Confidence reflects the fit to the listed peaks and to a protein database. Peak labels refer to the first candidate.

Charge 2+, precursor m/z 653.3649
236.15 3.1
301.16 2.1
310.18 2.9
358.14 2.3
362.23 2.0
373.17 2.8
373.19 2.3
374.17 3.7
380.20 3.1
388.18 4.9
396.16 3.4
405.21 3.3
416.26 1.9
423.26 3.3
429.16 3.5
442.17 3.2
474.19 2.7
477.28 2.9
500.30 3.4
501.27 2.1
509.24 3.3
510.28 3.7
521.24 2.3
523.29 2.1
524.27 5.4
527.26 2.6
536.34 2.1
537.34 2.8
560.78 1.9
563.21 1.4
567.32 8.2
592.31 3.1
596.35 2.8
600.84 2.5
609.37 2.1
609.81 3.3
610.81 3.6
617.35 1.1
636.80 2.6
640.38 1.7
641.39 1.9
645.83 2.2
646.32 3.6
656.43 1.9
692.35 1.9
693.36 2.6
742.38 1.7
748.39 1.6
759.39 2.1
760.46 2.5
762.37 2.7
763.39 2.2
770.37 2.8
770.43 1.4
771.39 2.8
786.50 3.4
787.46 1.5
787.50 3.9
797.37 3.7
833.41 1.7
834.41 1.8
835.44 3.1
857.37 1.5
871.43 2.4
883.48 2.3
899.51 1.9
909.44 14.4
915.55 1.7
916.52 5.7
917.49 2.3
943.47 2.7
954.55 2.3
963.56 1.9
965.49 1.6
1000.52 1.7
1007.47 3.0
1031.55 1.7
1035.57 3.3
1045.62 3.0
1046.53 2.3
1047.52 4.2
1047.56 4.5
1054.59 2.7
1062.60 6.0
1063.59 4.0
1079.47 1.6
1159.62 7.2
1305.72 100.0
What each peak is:
1305.72 → precursor+
1159.62 → b9+
1062.60 → y8+
374.17 → b3-NH3+
786.50 → y6+
423.26 → y3+
770.37 → b6+
373.19 → b3-H2O+
883.48 → b7+
1046.53 → b8+
536.34 → y4+
523.29 → y8-NH3++
Top hit: DKFEHLLYLK
Confidence: 0.90
Modifications: none; Chemical formula: C63H96N14O16; Bonds covered: 6 of 9; Precursor neutral mass: 1304.715 Da; Stretches of unproven order: D1-K2, F3-E4, H5-L6

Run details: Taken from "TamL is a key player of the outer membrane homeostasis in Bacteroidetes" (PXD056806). Sample origin: Flavobacterium johnsoniae. Experimental condition: medium: CYE medium. The peptides result from digestion with trypsin. MS instrument: timsTOF Pro.